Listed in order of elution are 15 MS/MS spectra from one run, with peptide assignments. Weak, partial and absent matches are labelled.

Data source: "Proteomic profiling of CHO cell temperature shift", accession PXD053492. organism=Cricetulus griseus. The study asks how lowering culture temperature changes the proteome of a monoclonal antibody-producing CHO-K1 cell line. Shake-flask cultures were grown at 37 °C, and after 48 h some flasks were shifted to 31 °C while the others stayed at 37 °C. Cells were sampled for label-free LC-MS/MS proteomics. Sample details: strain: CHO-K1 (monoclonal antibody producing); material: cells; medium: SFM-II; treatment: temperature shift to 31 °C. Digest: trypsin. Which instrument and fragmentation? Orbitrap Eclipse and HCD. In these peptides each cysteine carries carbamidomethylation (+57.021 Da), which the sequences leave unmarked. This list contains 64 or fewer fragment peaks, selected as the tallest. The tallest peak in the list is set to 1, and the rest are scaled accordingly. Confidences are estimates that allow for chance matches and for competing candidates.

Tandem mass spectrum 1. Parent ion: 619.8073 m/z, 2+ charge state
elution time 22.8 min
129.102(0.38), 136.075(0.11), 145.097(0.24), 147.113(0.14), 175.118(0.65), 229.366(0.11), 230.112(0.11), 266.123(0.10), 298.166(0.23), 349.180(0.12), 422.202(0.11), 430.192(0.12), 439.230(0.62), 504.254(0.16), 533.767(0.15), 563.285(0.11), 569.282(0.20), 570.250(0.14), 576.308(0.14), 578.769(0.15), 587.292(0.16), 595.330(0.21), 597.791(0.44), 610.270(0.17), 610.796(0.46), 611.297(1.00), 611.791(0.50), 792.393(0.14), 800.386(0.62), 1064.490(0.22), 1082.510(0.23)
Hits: unknown

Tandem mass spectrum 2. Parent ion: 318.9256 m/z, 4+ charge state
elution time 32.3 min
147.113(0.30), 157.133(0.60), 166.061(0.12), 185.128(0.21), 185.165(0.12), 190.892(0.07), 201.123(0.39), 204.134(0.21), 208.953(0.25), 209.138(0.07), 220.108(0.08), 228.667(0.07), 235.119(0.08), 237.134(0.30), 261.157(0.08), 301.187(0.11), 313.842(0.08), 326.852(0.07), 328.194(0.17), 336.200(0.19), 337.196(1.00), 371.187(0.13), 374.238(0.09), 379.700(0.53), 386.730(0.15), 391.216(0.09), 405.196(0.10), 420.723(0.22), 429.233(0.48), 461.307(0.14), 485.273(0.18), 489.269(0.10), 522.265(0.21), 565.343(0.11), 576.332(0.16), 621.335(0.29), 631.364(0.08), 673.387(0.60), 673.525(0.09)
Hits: unassigned

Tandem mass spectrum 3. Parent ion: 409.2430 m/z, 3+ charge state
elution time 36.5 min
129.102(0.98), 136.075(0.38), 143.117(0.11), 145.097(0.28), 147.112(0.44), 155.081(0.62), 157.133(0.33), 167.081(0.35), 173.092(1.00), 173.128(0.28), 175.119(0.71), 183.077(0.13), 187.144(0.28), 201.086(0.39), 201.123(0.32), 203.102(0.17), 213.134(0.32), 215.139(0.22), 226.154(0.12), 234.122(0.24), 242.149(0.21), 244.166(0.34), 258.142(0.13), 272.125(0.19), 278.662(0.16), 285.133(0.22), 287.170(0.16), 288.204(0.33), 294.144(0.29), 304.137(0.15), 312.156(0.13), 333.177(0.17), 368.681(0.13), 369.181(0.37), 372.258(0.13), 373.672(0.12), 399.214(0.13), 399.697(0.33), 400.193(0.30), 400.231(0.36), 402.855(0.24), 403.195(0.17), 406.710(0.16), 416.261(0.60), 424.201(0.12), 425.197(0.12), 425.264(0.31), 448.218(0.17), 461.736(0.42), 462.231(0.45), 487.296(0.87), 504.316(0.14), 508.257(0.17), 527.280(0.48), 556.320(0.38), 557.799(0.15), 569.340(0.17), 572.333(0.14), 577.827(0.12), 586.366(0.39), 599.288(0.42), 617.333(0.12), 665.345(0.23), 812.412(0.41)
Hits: no reliable match

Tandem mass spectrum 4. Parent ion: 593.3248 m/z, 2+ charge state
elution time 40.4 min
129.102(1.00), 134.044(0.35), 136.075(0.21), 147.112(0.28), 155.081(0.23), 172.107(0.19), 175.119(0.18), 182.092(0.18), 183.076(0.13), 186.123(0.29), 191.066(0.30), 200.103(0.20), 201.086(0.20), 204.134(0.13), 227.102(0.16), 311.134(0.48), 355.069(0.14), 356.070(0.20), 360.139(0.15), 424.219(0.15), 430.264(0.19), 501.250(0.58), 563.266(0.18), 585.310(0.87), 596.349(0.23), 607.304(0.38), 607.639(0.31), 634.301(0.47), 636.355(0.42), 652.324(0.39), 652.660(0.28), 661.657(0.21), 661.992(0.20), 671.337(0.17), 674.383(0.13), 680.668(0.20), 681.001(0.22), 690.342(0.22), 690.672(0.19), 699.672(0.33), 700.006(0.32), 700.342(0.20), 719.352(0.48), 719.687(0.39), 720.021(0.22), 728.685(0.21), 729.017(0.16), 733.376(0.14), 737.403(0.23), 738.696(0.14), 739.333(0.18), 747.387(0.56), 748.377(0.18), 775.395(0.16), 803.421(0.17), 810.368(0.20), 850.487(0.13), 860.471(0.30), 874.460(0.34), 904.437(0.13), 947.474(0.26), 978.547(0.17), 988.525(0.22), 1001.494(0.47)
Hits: no reliable match
Several fragments fit a peptide of similar m/z: QAQILASEAEK [z=2] - y1 147.112, b2 200.103, y5 563.266, y6 634.301, y7 747.387, y8 860.471, y9 988.525

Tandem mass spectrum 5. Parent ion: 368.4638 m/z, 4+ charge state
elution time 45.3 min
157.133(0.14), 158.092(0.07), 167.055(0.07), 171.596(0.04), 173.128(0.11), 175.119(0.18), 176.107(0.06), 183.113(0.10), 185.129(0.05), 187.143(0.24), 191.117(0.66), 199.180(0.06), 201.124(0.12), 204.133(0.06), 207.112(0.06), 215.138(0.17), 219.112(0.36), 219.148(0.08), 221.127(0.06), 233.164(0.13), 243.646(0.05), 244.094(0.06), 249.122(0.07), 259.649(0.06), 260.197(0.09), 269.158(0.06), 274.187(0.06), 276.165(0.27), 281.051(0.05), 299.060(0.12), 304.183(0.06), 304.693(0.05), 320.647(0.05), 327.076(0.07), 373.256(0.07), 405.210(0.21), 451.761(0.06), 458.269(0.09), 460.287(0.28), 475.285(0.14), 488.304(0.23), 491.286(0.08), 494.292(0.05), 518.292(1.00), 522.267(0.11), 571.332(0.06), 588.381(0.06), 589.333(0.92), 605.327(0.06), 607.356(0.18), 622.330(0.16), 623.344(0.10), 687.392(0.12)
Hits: unknown

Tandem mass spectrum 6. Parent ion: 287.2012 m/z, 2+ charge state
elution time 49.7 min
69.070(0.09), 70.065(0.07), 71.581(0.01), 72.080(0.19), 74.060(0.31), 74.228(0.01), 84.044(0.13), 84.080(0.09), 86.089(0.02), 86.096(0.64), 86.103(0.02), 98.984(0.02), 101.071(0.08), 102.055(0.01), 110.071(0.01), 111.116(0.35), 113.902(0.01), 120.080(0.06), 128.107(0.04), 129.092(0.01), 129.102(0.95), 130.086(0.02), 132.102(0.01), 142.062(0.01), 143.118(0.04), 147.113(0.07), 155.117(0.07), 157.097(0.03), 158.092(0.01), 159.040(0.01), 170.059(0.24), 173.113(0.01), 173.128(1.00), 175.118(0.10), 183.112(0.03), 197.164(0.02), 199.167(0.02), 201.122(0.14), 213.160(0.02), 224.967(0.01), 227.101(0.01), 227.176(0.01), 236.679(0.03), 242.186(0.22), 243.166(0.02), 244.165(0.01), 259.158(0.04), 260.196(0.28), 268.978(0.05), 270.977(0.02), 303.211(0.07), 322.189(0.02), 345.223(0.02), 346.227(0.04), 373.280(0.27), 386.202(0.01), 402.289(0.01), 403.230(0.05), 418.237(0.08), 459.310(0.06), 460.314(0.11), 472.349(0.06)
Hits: unknown

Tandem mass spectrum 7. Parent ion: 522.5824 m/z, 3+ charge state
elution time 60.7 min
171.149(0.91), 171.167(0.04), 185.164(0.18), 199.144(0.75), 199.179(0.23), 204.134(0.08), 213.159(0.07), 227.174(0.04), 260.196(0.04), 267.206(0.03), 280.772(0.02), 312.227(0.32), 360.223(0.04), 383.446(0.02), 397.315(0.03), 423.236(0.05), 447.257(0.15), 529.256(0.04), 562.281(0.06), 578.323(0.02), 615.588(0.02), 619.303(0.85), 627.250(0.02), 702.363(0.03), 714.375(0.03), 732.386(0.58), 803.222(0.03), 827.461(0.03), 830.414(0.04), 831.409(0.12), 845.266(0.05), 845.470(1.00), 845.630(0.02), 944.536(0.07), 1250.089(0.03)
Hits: no confident match

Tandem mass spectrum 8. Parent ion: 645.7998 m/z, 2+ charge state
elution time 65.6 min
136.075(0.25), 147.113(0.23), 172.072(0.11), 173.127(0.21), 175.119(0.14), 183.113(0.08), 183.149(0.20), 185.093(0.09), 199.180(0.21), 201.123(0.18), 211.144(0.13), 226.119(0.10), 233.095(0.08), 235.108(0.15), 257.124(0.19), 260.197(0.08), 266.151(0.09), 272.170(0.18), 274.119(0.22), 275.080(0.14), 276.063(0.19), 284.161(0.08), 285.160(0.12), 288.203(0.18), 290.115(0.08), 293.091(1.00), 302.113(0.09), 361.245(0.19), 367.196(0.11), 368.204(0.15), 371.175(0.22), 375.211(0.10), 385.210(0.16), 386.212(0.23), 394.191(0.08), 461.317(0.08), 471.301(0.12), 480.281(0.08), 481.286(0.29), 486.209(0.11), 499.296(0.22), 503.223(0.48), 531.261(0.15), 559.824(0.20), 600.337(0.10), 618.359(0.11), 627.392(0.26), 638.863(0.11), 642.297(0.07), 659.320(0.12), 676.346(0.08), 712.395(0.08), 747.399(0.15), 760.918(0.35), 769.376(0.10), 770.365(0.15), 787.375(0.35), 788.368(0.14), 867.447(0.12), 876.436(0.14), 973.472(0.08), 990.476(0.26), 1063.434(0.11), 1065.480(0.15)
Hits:
#1 MDQKEPGCGIR (prob. 0.45)
Fragment ions:
175.119  y1
288.203  y2
659.320  y6
788.368  y7
503.223  b4
642.297  y6-17
770.365  y7-18
486.209  b4-17

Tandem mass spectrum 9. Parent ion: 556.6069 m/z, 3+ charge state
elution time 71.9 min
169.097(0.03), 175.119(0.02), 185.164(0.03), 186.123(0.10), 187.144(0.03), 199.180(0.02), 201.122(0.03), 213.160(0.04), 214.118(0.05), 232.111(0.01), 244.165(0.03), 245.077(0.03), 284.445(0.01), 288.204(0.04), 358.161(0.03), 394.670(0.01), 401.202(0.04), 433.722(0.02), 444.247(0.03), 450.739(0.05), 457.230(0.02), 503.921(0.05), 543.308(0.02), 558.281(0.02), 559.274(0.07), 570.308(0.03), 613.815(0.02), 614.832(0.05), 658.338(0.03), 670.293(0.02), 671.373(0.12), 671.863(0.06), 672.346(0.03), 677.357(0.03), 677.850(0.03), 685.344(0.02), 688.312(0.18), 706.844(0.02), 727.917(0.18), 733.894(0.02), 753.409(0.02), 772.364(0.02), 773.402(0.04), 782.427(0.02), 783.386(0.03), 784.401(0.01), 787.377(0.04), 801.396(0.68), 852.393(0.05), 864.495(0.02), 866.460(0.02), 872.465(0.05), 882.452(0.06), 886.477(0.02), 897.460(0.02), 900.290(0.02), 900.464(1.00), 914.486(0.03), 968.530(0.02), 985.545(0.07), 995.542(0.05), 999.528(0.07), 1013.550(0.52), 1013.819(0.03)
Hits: no confident match

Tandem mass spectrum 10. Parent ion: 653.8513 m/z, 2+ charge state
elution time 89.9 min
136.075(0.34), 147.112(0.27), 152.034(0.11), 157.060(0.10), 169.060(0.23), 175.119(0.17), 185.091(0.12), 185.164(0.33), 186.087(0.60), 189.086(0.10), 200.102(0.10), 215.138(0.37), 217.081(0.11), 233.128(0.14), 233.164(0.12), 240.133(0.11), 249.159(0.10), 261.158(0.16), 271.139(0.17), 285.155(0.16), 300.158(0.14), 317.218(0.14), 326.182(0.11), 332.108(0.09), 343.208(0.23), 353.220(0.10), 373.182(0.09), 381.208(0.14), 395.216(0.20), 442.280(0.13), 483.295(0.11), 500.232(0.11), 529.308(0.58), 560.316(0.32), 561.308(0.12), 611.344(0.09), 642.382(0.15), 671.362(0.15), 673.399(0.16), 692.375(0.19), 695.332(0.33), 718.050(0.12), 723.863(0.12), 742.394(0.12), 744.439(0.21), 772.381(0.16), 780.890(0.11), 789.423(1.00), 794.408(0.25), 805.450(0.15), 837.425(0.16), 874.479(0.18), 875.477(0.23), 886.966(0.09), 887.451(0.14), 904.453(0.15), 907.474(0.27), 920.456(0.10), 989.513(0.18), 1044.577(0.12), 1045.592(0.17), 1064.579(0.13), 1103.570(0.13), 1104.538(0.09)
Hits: unknown

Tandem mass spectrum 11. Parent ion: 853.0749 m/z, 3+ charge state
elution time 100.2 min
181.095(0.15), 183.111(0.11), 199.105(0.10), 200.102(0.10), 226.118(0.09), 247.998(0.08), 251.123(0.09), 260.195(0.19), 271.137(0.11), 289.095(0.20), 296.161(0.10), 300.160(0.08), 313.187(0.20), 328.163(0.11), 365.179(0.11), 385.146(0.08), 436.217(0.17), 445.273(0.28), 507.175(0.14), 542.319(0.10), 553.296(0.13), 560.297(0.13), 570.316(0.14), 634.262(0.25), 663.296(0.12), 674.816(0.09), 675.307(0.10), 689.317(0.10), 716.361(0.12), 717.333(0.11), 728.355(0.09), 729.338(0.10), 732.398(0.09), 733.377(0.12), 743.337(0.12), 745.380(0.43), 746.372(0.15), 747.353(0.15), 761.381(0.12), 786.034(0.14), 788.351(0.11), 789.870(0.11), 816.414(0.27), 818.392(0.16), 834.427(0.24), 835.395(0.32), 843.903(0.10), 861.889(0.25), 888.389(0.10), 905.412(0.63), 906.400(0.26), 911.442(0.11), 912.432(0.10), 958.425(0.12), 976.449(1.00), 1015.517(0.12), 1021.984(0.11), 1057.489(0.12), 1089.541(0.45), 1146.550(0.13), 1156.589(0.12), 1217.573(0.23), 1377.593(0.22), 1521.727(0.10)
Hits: no confident match

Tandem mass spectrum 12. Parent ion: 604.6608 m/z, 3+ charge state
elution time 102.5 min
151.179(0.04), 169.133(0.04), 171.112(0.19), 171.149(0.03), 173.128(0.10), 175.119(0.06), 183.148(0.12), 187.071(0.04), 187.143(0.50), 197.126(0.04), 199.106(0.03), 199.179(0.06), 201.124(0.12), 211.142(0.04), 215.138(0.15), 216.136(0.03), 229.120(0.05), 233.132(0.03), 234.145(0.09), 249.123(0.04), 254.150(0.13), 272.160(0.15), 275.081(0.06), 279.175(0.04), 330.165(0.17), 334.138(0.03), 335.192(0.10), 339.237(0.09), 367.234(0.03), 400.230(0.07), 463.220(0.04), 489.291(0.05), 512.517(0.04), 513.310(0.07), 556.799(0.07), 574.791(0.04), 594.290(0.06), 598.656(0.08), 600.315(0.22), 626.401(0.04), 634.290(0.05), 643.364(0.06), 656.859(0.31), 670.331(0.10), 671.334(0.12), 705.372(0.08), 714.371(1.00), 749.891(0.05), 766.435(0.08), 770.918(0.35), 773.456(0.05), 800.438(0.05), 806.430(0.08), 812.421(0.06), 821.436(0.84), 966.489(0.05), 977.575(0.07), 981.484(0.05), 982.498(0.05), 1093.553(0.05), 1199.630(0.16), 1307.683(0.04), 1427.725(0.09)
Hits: no reliable match

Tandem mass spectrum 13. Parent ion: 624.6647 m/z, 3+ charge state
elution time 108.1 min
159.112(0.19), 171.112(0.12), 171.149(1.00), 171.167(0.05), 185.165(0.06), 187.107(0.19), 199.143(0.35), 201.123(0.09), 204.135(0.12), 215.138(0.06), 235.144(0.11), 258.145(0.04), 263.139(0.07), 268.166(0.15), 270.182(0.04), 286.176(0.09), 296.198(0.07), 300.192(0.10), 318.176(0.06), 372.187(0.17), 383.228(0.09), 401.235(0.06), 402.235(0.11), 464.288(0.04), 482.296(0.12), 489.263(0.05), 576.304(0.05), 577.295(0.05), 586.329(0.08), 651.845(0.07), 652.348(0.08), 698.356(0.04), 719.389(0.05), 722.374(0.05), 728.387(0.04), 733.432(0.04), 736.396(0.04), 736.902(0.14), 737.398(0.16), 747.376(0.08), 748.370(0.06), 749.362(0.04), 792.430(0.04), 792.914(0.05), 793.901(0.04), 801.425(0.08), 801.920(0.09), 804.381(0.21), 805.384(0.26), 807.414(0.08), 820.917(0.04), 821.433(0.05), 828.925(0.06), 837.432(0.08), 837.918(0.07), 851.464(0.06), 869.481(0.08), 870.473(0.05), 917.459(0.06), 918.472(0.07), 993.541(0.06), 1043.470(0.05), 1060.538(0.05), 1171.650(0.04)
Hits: unidentified

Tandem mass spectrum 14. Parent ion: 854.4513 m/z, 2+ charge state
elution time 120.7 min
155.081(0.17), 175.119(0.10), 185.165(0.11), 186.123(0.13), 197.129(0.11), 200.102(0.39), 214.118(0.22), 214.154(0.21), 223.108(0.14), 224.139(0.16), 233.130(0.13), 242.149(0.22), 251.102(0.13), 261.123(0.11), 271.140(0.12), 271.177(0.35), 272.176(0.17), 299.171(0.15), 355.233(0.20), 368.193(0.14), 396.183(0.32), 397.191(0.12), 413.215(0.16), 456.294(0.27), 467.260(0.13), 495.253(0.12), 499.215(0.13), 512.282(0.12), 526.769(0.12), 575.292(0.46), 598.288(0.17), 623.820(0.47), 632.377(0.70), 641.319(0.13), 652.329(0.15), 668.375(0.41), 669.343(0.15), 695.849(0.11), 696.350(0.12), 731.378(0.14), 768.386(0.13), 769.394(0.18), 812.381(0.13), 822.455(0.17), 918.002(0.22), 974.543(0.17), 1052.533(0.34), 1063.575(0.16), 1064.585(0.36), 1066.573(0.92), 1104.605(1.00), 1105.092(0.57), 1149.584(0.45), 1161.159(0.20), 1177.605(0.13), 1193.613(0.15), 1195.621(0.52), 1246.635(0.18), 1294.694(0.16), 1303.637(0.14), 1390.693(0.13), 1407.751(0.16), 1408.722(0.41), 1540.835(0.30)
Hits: none found
Several fragments fit a peptide of similar m/z: SYIEGYVPSQADVAVFEAVSGPPPADLCHALR [z=4] - y1 175.119, b2 251.102, b7 812.381, y9 1052.533, y10 1149.584, y11 1246.635, y13 1390.693

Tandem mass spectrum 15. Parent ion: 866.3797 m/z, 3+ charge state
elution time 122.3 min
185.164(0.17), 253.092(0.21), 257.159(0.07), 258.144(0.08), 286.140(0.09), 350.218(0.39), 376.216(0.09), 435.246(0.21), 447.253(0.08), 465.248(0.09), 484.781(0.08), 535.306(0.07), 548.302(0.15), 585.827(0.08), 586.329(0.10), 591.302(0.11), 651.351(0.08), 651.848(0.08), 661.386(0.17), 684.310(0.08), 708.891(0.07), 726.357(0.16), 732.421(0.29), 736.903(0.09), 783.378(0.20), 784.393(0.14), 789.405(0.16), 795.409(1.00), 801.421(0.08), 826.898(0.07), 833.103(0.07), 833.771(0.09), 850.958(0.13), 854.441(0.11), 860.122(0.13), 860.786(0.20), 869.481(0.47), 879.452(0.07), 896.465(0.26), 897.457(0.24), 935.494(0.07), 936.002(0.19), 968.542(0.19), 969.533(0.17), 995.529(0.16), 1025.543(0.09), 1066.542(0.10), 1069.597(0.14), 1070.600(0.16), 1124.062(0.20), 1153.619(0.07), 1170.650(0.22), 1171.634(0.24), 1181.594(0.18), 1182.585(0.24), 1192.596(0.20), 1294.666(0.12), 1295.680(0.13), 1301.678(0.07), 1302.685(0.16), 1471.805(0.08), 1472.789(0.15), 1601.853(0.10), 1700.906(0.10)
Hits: unknown
Several fragments fit a peptide of similar m/z: VIHDNFGIVEGLMTTVHAITATQK [z=3] - b3 350.218, y3 376.216, y4 447.253, b4 465.248, y5 548.302, y6 661.386, b6 726.357, y7 732.421, b7 783.378, y8 869.481, b8 896.465, b9 995.529, y10 1069.597, y11 1170.650, b11 1181.594